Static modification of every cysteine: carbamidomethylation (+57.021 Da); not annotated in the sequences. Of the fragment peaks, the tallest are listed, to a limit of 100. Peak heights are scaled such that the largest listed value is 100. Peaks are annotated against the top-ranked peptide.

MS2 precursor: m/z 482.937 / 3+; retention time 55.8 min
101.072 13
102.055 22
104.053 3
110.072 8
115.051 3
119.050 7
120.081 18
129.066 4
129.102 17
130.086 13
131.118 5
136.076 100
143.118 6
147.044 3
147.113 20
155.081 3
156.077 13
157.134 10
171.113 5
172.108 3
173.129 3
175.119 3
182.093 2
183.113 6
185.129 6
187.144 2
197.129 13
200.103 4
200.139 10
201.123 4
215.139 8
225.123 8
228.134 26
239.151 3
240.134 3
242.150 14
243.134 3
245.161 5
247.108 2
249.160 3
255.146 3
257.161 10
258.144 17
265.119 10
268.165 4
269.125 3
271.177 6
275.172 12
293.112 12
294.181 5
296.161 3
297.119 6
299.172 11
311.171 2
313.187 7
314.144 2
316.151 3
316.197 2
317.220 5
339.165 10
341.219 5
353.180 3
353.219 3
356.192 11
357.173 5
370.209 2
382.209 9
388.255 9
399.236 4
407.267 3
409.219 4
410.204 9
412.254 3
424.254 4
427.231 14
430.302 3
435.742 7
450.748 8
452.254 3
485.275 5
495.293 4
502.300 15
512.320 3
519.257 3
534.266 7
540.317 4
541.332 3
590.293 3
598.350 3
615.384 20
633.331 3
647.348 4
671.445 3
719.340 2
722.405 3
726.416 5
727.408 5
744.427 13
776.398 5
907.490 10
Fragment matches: [(147.113, "y1"), (275.172, "y2"), (388.255, "y3"), (502.300, "y4"), (615.384, "y5"), (744.427, "y6"), (907.490, "y7"), (115.051, "b2"), (228.134, "b3"), (356.192, "b4"), (427.231, "b5"), (540.317, "b6"), (129.102, "y1-H2O"), (130.086, "y1-NH3"), (257.161, "y2-H2O"), (258.144, "y2-NH3"), (485.275, "y4-NH3"), (726.416, "y6-H2O"), (339.165, "b4-NH3"), (409.219, "b5-H2O"), (410.204, "b5-NH3"), (200.139, "a3"), (399.236, "a5"), (512.320, "a6"), (143.118, "internal GL-CO"), (157.134, "internal AI-CO"), (171.113, "internal GL"), (172.108, "internal QA-CO"), (185.129, "internal AI"), (200.103, "internal QA"), (215.139, "internal EL-CO"), (225.123, "internal EL-H2O"), (242.150, "internal LQ"), (243.134, "internal EL"), (265.119, "internal YE-CO"), (293.112, "internal YE"), (299.172, "internal GLQ"), (313.187, "internal LQA"), (341.219, "internal LNL"), (370.209, "internal GLQA"), (101.072, "Q immonium"), (102.055, "E immonium"), (136.076, "Y immonium")]
Rank 1: GGLQAIYELNLQK
Probability: 99%
Molecular formula: C65H107N17O20
Theoretical neutral mass: 1445.7878 Da
Bonds covered: 11 of 12
Stretches of unproven order: none

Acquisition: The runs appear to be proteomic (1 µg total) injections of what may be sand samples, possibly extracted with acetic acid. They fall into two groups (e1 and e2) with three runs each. Protease: trypsin. Method used for fragmentation: HCD.